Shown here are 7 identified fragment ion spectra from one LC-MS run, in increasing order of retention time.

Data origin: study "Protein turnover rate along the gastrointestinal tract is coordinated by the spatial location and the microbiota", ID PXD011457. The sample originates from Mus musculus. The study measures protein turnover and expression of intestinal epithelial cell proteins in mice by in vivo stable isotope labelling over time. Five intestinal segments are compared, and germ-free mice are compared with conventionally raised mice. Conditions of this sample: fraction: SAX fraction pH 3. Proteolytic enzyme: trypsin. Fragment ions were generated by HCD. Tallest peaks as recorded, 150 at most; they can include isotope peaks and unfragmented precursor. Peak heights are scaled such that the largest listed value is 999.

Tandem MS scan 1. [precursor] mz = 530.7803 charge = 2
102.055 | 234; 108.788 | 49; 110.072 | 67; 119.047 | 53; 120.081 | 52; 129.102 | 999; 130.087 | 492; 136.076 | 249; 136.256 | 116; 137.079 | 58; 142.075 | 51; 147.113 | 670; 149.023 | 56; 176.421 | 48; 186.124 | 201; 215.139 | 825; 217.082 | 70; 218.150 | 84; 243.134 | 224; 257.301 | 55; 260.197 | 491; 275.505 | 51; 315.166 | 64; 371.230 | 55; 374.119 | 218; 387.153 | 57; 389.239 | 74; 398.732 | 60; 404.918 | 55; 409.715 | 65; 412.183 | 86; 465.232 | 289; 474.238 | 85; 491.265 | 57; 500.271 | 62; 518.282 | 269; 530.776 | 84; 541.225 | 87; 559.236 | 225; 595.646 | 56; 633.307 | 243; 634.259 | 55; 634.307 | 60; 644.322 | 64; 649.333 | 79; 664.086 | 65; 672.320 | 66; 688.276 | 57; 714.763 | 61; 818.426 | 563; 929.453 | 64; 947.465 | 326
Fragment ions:
147.113 y1
260.197 y2
389.239 y3
518.282 y4
633.307 y5
818.426 y7
409.715 y7(2+)
947.465 y8
474.238 y8(2+)
243.134 b2
672.320 b6
129.102 y1-18
130.087 y1-17
371.230 y3-18
500.271 y4-18
929.453 y8-18
465.232 y8-18(2+)
215.139 a2
644.322 a6
530.776 prec(2+)
186.124 int(GK)
315.166 int(EGK)
374.119 int(DEE)
102.055 Imm-E
634.307 y5 iso1
Possible sequences:
1. IEGKDEEIK [99%]
PTMs: none
Calculated mass: 1059.5448 Da

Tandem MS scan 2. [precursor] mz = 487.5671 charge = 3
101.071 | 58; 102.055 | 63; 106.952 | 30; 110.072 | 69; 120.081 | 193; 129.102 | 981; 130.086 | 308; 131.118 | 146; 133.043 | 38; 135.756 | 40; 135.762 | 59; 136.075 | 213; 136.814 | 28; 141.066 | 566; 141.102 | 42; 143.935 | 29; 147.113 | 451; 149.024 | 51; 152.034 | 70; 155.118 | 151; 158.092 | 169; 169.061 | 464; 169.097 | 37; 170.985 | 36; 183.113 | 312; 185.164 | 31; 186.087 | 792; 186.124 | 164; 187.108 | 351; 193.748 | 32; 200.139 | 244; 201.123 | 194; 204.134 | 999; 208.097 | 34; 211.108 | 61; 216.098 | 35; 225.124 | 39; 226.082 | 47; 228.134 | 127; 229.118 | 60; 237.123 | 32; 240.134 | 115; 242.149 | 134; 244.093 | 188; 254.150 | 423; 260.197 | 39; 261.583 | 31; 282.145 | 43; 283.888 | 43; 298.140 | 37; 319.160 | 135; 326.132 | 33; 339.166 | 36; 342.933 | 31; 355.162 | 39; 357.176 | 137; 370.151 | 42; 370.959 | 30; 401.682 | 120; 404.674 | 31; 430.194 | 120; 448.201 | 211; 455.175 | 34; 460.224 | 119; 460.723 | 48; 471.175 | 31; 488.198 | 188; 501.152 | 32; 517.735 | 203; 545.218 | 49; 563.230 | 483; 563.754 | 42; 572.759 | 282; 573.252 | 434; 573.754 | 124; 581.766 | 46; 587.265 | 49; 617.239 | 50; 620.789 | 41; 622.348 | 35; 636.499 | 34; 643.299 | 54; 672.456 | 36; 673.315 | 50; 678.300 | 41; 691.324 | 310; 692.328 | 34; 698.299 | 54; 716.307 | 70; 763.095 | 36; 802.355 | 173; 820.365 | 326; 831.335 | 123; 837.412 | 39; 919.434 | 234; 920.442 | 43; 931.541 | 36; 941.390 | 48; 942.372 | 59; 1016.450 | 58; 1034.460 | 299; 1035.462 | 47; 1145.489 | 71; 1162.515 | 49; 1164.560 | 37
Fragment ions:
147.113 y1
204.134 y2
319.160 y3
448.201 y4
563.230 y5
691.324 y6
820.365 y7
919.434 y8
460.224 y8(2+)
1034.460 y9
517.735 y9(2+)
1162.515 y10
581.766 y10(2+)
186.087 b2
129.102 y1-18
130.086 y1-17
186.124 y2-18
187.108 y2-17
430.194 y4-18
545.218 y5-18
673.315 y6-18
802.355 y7-18
401.682 y7-18(2+)
1016.450 y9-18
1145.489 y10-17
572.759 y10-18(2+)
573.252 y10-17(2+)
169.061 b2-17
282.145 b3-17
158.092 a2
200.139 int(NI-28)
201.123 int(VE-28)
211.108 int(VE-18)
216.098 int(QD-28)
228.134 int(NI)
229.118 int(VE)
242.149 int(IQ)
244.093 int(QD)
357.176 int(IQD)
488.198 int(KDED)
101.071 Imm-Q
102.055 Imm-E
460.723 y8(2+) iso1
573.754 y10-17(2+) iso1
692.328 y6 iso1
920.442 y8 iso1
1035.462 y9 iso1
Possible sequences:
1. ANIQDVEKDEDGK [99%]
PTMs: none
Calculated mass: 1459.6791 Da

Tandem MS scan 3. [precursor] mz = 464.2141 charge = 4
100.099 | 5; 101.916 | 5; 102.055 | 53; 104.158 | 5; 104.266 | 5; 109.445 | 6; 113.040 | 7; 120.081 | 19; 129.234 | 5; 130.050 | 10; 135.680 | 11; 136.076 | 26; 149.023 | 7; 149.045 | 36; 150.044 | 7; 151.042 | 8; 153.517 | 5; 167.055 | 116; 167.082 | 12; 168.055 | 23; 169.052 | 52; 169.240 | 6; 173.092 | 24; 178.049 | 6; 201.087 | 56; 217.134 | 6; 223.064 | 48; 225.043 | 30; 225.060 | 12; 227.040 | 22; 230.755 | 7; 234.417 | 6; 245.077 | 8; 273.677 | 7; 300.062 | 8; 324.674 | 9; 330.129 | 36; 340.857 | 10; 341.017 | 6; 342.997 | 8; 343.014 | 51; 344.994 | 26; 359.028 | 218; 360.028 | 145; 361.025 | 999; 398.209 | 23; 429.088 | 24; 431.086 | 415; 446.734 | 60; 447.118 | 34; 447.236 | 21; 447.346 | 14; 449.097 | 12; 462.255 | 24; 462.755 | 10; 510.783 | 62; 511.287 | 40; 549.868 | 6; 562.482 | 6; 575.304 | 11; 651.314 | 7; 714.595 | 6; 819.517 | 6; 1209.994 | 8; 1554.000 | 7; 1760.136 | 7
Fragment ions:
273.677 y4(2+)
462.255 y7(2+)
510.783 y8(2+)
340.857 y8(3+)
575.304 y9(2+)
201.087 b2
330.129 b3
173.092 a2
102.055 Imm-E
120.081 Imm-F
462.755 y7(2+) iso1
511.287 y8(2+) iso1
Possible sequences:
1. AEEMEDEPFTERSRK [90%]
PTMs: none
Calculated mass: 1852.8261 Da

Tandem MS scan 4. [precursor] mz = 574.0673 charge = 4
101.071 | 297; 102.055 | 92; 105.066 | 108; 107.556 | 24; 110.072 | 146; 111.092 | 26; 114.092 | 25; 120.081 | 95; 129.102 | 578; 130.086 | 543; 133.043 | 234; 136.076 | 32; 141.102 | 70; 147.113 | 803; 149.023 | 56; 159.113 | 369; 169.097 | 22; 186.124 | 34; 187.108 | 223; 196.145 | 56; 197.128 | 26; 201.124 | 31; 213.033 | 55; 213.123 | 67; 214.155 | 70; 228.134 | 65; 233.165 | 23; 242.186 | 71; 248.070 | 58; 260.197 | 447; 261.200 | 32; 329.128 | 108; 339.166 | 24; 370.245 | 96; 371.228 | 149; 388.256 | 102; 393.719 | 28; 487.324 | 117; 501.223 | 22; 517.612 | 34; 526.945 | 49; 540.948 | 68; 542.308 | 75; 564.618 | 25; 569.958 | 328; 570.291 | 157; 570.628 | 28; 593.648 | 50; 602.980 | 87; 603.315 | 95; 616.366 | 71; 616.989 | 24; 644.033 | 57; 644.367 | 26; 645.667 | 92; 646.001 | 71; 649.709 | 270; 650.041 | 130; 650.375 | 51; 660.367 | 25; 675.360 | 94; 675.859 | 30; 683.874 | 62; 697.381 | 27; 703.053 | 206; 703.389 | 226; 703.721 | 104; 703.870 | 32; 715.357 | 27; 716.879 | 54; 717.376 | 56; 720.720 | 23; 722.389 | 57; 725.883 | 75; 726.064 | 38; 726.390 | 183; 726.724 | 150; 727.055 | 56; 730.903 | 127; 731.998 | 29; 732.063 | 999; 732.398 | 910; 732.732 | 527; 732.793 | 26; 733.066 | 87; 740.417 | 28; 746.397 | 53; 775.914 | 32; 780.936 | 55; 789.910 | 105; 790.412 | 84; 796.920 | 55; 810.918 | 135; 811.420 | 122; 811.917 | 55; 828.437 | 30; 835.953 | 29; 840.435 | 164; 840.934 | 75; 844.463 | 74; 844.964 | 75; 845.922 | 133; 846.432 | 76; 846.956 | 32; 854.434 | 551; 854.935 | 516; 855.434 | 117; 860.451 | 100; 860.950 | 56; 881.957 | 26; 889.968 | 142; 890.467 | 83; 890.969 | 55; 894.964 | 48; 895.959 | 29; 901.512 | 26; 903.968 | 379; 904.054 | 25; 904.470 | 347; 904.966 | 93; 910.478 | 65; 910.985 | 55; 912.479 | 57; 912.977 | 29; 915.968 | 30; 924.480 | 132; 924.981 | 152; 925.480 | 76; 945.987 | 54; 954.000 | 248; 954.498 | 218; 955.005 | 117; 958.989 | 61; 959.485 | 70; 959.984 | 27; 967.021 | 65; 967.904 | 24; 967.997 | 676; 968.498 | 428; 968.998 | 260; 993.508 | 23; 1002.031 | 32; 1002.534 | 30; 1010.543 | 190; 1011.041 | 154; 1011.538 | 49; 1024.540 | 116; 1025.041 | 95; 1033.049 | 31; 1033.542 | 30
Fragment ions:
147.113 y1
260.197 y2
388.256 y3
487.324 y4
616.366 y5
683.874 y11(2+)
740.417 y12(2+)
649.709 y16(3+)
703.053 y17(3+)
732.063 y18(3+)
187.108 b2
660.367 b11(2+)
903.968 b15(2+)
602.980 b15(3+)
129.102 y1-18
130.086 y1-17
242.186 y2-18
370.245 y3-18
371.228 y3-17
675.360 y11-17(2+)
169.097 b2-18
329.128 b3-18
910.478 b8-17
894.964 b15-18(2+)
159.113 a2
228.134 int(VQ)
248.070 int(SC(+57.02))
501.223 int(SC(+57.02)PR)
101.071 Imm-Q
102.055 Imm-E
110.072 Imm-H
133.043 Imm-C(cam)
261.200 y2 iso1
603.315 b15(3+) iso1
650.041 y16(3+) iso1
650.375 y16(3+) iso2
675.859 y11-17(2+) iso1
703.389 y17(3+) iso1
703.721 y17(3+) iso2
732.398 y18(3+) iso1
732.732 y18(3+) iso2
733.066 y18(3+) iso3
904.470 b15(2+) iso1
904.966 b15(2+) iso2
Possible sequences:
1. VSC(+57.02)PRTLIVRHETQEVQIK [99%]
PTMs: carbamidomethylation on C3
Calculated mass: 2292.2372 Da

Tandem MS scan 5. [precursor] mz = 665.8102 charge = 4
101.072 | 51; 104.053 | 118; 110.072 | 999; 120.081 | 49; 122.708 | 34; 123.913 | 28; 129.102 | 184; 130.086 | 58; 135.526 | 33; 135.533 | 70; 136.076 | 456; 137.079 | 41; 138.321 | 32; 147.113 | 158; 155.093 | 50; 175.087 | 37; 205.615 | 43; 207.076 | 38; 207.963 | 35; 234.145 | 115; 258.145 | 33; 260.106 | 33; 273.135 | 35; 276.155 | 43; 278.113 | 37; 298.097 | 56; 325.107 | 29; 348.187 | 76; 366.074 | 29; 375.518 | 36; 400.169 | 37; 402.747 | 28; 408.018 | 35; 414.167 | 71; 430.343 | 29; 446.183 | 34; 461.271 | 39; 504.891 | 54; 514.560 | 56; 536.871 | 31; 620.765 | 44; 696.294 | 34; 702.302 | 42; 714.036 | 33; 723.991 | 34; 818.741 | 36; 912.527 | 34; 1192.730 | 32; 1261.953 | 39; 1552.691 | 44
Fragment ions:
147.113 y1
234.145 y2
348.187 y3
461.271 y4
298.097 b2
414.167 b7(2+)
620.765 b10(2+)
702.302 b11(2+)
696.294 b17(3+)
129.102 y1-18
130.086 y1-17
260.106 int(MQ)
101.072 Imm-Q
104.053 Imm-M
110.072 Imm-H
120.081 Imm-F
136.076 Imm-Y
137.079 Imm-Y iso1
Possible sequences:
1. HC(+57.02)SFASHIHYYHMQSAELLNSK [90%]
PTMs: carbamidomethylation on C2
Calculated mass: 2659.2060 Da

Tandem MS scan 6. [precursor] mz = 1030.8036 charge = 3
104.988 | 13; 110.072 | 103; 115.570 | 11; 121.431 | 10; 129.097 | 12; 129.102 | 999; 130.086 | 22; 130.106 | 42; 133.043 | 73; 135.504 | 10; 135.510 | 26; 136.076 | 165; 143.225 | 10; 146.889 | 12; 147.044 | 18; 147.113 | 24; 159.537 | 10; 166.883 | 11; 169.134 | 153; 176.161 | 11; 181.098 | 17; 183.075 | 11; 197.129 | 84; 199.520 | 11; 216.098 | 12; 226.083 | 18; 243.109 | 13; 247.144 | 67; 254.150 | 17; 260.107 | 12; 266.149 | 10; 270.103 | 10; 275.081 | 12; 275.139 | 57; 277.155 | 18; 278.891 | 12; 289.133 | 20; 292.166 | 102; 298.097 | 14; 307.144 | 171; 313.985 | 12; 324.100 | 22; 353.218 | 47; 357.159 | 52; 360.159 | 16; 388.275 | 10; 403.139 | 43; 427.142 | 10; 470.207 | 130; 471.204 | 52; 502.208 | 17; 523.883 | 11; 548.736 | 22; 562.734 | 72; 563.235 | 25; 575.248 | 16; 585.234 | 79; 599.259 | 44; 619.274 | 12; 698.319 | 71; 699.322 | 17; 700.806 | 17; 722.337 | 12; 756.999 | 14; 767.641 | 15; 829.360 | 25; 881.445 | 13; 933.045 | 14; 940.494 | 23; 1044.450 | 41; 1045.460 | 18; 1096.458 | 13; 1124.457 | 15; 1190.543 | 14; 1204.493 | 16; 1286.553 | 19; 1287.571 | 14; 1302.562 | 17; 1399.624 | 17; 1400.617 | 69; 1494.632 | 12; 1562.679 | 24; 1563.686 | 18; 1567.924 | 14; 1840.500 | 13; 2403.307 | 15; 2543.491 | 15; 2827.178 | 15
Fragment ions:
147.113 y1
307.144 y2
470.207 y3
585.234 y4
698.319 y5
829.360 y6
1044.450 y8
1286.553 y10
1399.624 y11
292.166 b2
129.102 y1-18
130.086 y1-17
289.133 y2-18
275.139 b2-17
357.159 int(PVC(+57.02))
360.159 int(MLD)
403.139 int(C(+57.02)NQ)
427.142 int(EC(+57.02)H)
471.204 int(PVC(+57.02)N)
502.208 int(VC(+57.02)NQ)
599.259 int(PVC(+57.02)NQ)
110.072 Imm-H
133.043 Imm-C(cam)
136.076 Imm-Y
130.106 y1-18 iso1
699.322 y5 iso1
1045.460 y8 iso1
Possible sequences:
1. YKPVC(+57.02)NQVEC(+57.02)HLYLNQSQMLDYC(+57.02)K [90%]
PTMs: carbamidomethylation on C5, carbamidomethylation on C10 and carbamidomethylation on C23
Calculated mass: 3089.3868 Da

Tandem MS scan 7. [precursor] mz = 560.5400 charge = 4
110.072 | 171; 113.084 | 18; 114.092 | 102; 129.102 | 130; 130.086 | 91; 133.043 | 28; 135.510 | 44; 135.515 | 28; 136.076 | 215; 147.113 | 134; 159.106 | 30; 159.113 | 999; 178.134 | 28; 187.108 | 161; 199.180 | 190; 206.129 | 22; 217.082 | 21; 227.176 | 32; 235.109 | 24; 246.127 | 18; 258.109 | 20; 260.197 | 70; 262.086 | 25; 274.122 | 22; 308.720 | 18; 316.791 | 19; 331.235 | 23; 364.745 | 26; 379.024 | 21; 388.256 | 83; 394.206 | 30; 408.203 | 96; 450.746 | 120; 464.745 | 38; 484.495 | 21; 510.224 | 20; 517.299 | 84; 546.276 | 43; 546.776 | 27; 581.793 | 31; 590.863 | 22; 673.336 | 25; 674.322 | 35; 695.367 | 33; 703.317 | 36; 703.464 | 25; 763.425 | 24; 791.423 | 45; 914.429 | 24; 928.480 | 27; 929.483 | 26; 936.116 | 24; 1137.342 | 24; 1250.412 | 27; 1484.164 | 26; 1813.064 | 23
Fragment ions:
147.113 y1
260.197 y2
331.235 y3
388.256 y4
517.299 y5
187.108 b2
129.102 y1-18
130.086 y1-17
159.113 a2
199.180 int(LI-28)
227.176 int(LI)
235.109 int(YA)
246.127 int(C(+57.02)L-28)
258.109 int(EGA)
262.086 int(TC(+57.02))
274.122 int(C(+57.02)L)
110.072 Imm-H
133.043 Imm-C(cam)
136.076 Imm-Y
Possible sequences:
1. SVLIMGRGYHYATC(+57.02)LEGALK [90%]
PTMs: carbamidomethylation on C14
Calculated mass: 2238.1289 Da